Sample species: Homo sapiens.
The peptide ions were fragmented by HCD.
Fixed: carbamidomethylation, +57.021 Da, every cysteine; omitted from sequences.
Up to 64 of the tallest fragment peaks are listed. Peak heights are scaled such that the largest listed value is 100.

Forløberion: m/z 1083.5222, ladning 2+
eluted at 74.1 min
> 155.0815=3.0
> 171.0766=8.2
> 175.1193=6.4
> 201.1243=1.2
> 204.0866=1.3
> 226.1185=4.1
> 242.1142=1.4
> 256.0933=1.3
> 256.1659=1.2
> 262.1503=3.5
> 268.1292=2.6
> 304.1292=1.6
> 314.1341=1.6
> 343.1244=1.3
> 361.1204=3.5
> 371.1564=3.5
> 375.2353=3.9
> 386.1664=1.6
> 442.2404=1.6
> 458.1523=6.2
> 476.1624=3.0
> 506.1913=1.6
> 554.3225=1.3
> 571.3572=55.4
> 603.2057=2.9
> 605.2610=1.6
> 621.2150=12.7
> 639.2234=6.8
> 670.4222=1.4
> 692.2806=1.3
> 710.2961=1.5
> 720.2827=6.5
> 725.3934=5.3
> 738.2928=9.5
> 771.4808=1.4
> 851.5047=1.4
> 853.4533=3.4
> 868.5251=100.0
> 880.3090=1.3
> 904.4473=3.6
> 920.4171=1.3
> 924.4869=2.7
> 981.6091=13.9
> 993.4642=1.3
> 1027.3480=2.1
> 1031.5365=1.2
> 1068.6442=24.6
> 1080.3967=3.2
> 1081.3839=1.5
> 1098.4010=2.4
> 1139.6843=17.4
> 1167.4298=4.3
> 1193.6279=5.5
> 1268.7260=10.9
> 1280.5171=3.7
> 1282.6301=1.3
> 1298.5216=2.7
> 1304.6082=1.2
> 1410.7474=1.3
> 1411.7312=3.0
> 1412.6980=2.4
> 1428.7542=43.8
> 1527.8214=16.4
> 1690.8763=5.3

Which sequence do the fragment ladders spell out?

The precursor m/z of 1083.5222 at charge 2+ translates to a neutral mass of 2165.030 Da.

With water plus a proton (19.018) as the starting point, the y ladder from the C-terminus reads:
y1 175.1193: +156.1015 = R
y2 262.1503: +87.0310 = S
y3 375.2353: +113.0850 = L/I
y5 571.3572: +196.1219 = a gap, perhaps P + V
y6 670.4222: +99.0650 = V
y7 771.4808: +101.0586 = T
y8 868.5251: +97.0443 = P
y9 981.6091: +113.0840 = L/I
y10 1068.6442: +87.0351 = S
y11 1139.6843: +71.0401 = A
y12 1268.7260: +129.0417 = E
y13 1428.7542: +160.0282 = C(+57.02)
y14 1527.8214: +99.0672 = V
y15 1690.8763: +163.0549 = Y
Delta mass, final y ion to intact peptide (MH+): 475.16 = a stretch that the mass alone does not identify

Beginning at a proton (1.007), read the b ions from the N-terminus:
b(n) 476.1624: +475.1551 = a stretch that the mass alone does not identify
b(n) 639.2234: +163.0610 = Y
b(n) 738.2928: +99.0694 = V
b(n) 1098.4010: +360.1082 = a stretch that the mass alone does not identify
b(n) 1298.5216: +200.1206 = a gap, perhaps L/I + S, or T + V

What the steps support is [475.1551 Da]YVCEASLPTV[196.1219 Da]LSR; they leave the rest open. Any L could be I.

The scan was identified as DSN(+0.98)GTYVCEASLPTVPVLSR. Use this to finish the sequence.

DSN(+0.98)GT weighs 475.155, for the gap of 475.1551.
PV weighs 196.121, for the gap of 196.1219.
Whole peptide: calculated 2165.031 Da, measured 2165.030.

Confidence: 99%
Marked peaks:
y1	175.1193
y2	262.1503
y3	375.2353
y5	571.3572
y6	670.4222
y7	771.4808
y8	868.5251
y9	981.6091
y10	1068.6442
y11	1139.6843
y12	1268.7260
y13	1428.7542
y14	1527.8214
y15	1690.8763
b5	476.1624
b6	639.2234
b7	738.2928
b10	1098.4010
b12	1298.5216
y5-17	554.3225
y8-17	851.5047
y13-18	1410.7474
y13-17	1411.7312
b5-18	458.1523
b6-18	621.2150
b7-18	720.2827
b8-18	880.3090
b10-18	1080.3967
b10-17	1081.3839
b11-18	1167.4298
b12-18	1280.5171
a7	710.2961
SL internal	201.1243
CEA internal	361.1204